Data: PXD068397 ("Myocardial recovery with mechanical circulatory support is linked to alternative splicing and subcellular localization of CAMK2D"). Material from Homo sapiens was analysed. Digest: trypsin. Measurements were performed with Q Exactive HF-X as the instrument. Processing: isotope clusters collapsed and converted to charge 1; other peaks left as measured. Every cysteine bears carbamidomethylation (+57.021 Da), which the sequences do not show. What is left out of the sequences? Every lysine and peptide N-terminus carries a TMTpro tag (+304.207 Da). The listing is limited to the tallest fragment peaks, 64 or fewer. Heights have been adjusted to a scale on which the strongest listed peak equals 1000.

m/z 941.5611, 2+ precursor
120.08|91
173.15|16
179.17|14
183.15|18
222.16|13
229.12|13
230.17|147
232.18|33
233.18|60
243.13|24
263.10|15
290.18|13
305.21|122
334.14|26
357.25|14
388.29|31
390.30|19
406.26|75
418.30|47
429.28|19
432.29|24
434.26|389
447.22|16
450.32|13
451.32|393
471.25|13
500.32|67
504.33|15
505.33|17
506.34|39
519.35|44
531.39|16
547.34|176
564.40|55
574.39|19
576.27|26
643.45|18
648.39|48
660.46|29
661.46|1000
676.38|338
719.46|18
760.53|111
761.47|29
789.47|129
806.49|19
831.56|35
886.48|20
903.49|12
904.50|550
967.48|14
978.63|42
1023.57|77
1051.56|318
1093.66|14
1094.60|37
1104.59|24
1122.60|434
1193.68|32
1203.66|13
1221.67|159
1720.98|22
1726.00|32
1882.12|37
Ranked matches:
* EIELDFAVPLK (99%)
Modified residues: only the fixed ones; Molecular formula: C76[13C]14H146N14[15N]4O24; Precursor mass error: -1.7 ppm; Intensity explained: 86%; Bond coverage: 10 of 10; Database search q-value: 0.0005; Protein: Titin (TTN, Q8WZ42); Organism: Homo sapiens
Ions assigned: 120.08 imm. F, 229.12 internal LD, 243.13 internal IE, 263.10 internal DF, 305.21 cleaved tag, 334.14 internal DFA, 406.26 a1, 434.26 b1, 447.22 internal LDFA, 451.32 y1, 471.25 internal IELD, 519.35 a2, 547.34 b2, 564.40 y2, 643.45 y3-H2O, 648.39 a3, 661.46 y3, 676.38 b3, 760.53 y4, 761.47 a4, 789.47 b4, 831.56 y5, 886.48 b5-H2O, 904.50 b5, 978.63 y6, 1023.57 a6, 1051.56 b6, 1093.66 y7, 1094.60 a7, 1104.59 b7-H2O, 1122.60 b7, 1193.68 a8, 1203.66 b8-H2O, 1221.67 b8, 1882.12 precursor